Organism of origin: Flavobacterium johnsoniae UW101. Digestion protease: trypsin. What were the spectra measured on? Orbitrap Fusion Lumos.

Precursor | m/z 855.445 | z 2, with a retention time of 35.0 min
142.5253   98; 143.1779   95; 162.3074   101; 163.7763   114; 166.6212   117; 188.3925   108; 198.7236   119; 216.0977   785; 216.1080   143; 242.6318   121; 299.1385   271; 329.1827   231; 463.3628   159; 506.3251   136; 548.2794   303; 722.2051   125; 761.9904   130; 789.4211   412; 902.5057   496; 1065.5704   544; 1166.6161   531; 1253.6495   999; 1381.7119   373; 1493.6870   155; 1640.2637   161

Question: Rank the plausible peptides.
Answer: TNLQSTYLQIAASGSR
Probability correct: 99%
Lower-ranked matches: none found

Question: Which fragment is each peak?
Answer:
m/z 1253.6495: y12
m/z 216.0977: b2
m/z 1065.5704: y10
m/z 1166.6161: y11
m/z 902.5057: y9
m/z 789.4211: y8
m/z 1381.7119: y13
m/z 548.2794: y6
m/z 329.1827: b3

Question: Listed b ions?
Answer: b2 and b3.

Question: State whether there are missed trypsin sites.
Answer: Missed sites: 0.

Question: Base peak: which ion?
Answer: The ion observed at m/z 1253.6495 is y12. It represents the last 12 residues (STYLQIAASGSR), charge 1+.